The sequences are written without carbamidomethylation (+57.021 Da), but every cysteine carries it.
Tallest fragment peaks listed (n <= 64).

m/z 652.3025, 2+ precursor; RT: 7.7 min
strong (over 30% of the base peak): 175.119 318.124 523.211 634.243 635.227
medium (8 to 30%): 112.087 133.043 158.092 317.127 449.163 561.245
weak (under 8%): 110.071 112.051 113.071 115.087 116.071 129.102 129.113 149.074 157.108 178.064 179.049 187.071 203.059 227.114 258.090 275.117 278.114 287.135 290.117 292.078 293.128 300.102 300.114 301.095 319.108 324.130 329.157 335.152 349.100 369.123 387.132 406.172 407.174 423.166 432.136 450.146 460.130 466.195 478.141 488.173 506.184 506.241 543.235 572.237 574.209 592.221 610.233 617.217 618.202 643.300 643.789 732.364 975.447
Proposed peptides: none found

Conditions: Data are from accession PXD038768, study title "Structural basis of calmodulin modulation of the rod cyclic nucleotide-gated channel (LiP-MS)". The sample was sourced from Bos taurus. Recorded for this sample: material: rod outer segment membranes. The sample was digested using trypsin. Mass spectrometer: Orbitrap Exploris 480. Fragmentation method: HCD.